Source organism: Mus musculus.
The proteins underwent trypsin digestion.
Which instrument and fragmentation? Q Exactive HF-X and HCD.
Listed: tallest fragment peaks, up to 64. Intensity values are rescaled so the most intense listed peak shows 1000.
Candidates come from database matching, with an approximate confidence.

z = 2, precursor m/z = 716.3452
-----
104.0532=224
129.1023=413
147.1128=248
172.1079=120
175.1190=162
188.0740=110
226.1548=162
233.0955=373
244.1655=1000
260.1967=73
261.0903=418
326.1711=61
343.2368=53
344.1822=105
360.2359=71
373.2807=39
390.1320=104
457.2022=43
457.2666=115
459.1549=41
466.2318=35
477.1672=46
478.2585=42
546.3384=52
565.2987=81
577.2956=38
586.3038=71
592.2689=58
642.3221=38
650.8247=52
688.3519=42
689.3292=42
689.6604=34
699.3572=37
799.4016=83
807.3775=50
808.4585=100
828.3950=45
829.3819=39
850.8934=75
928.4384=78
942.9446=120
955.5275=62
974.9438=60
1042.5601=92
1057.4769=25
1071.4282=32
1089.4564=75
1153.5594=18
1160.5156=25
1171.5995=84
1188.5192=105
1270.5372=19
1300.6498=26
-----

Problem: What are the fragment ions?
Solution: 147.1128 y1, 244.1655 y2, 343.2368 y3, 808.4585 y7, 955.5275 y8, 478.2585 y8^2, 1042.5601 y9, 1171.5995 y10, 586.3038 y10^2, 1300.6498 y11, 650.8247 y11^2, 261.0903 b2, 390.1320 b3, 477.1672 b4, 1089.4564 b9, 1188.5192 b10, 129.1023 y1-H2O, 226.1548 y2-H2O, 577.2956 y10-H2O^2, 642.3221 y11-NH3^2, 459.1549 b4-H2O, 233.0955 a2, 466.2318 internal SSKY, 104.0532 imm(M)

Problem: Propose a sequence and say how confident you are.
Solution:
1. MEESFSSKYVPK	0.99

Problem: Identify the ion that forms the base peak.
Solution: The peak at m/z 244.1655 is the ion y2, which here means the last 2 residues (PK), charge 1+.

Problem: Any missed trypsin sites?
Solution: 1, namely after K8.